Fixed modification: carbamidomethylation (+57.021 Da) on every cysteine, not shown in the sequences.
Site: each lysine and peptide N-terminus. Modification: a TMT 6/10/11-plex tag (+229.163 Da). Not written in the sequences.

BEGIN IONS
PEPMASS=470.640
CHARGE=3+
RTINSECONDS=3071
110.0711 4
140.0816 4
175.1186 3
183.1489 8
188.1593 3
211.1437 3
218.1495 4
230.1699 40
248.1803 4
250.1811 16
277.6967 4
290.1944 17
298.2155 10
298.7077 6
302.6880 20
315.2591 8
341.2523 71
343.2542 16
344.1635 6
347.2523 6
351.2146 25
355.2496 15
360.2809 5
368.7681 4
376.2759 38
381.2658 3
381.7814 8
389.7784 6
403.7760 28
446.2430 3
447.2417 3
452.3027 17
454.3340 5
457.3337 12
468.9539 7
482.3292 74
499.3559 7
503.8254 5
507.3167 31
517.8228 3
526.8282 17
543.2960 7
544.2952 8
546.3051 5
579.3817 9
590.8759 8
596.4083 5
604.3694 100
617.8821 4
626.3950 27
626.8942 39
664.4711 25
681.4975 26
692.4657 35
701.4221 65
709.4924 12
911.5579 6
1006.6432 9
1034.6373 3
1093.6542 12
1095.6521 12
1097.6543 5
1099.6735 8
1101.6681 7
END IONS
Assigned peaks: 376.2759 [y1 +K] | 507.3167 [y2 +M] | 604.3694 [y3 +P] | 302.6880 [y3^2] | 701.4221 [y4 +P] | 351.2146 [y4^2] | 911.5579 [y6 +PL] | 343.2542 [b1 +I] | 499.3559 [b2 +R] | 250.1811 [b2^2] | 596.4083 [b3 +P] | 298.7077 [b3^2] | 709.4924 [b4 +L] | 355.2496 [b4^2] | 403.7760 [b5^2 +P] | 452.3027 [b6^2 +P] | 1034.6373 [b7 +M] | 517.8228 [b7^2] | 482.3292 [b2-NH3] | 579.3817 [b3-NH3] | 290.1944 [b3-NH3^2] | 692.4657 [b4-NH3] | 315.2591 [a1] | 681.4975 [a4] | 1006.6432 [a7] | 183.1489 [internal-PL-CO] | 211.1437 [internal-PL] | 230.1699 [whole tag]
Likeliest peptide: IRPLPPMK
Confidence: 99%
Alternative assignments: none found
Modified residues: only the fixed ones | Precursor neutral mass: 1408.898 Da

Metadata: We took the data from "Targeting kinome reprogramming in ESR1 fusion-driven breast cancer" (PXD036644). The study covers Homo sapiens and Mus musculus. The proteins were cleaved with trypsin. Which instrument and fragmentation? LTQ Orbitrap and HCD.